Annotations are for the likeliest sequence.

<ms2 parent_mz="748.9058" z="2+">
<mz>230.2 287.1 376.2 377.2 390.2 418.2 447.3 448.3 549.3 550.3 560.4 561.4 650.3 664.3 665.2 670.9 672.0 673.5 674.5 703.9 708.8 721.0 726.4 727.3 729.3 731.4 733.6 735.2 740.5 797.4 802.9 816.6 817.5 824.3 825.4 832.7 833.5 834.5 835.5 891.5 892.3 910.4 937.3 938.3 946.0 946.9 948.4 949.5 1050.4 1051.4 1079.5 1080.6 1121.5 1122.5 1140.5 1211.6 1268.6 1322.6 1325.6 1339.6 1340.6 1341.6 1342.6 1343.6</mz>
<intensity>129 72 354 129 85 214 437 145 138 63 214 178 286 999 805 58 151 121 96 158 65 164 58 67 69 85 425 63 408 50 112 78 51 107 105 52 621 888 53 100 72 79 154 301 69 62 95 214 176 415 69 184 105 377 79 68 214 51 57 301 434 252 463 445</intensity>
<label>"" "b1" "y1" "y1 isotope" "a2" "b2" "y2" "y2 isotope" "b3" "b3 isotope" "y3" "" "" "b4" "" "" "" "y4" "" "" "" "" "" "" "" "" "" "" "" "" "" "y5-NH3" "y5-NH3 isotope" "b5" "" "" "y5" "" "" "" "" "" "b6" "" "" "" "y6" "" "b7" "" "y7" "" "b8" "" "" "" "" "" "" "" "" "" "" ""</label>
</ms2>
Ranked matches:
- [TMT6plex]-GMMDC[Carbamidomethyl]LLAK[TMT6plex]	very strong
Theoretical neutral mass: 1495.7967 Da
Explained intensity: 34%
Bonds covered: 8 of 8
Protein: rRNA-processing protein FCF1 (FCF1, Q05498)
Protein positions: 85-93
Observed mass: 1495.797 Da

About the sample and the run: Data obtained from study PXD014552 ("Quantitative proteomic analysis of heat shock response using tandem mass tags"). The sample is from Saccharomyces cerevisiae. Reduction (TCEP), alkylation (iodoacetamide), chloroform-methanol cleanup, trypsin digestion, Sep-Pak desalting, TMT 2-plex labelling, basic-pH C18 fractionation into super-fractions, nano-LC C18 on Orbitrap Fusion/Lumos with CID MS2 ion trap and SPS-HCD MS3 (multinotch). Fragment tolerance: 0.5 m/z.